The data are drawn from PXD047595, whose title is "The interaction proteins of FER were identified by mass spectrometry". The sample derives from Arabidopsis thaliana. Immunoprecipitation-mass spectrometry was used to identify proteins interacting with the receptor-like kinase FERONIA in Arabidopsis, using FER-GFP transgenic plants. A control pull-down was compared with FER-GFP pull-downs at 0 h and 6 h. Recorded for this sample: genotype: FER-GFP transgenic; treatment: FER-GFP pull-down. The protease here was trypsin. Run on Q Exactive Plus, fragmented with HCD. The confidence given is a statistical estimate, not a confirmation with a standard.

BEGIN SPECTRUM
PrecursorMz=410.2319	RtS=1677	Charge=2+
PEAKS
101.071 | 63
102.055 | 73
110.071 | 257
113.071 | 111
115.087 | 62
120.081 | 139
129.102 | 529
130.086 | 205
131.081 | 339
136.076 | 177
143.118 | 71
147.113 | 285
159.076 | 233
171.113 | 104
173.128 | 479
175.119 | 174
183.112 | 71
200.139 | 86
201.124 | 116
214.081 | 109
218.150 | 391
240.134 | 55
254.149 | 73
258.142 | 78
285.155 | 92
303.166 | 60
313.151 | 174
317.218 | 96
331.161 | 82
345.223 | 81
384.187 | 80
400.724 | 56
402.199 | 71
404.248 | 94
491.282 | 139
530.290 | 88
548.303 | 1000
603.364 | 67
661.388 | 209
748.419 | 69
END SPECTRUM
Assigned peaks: 147.113 y1+; 218.150 y2+; 317.218 y3+; 404.248 y4+; 491.282 y5+; 548.303 y6+; 661.388 y7+; 748.419 y8+; 159.076 b2+; 129.102 y1-H2O+; 130.086 y1-NH3+; 200.139 y2-H2O+; 201.124 y2-NH3+; 530.290 y6-H2O+; 254.149 b3-H2O+; 131.081 a2+; 143.118 int IG-CO; 171.113 int IG; 240.134 int SIG-H2O; 258.142 int SIG; 331.161 int GSSV
Match: ASIGSSVAK
Probability: 99%
Competing matches: none
Modifications: none; Calculated mass: 818.4498 Da; Explained intensity: 64%; Bond coverage: 8 of 8; Order taken from the database: none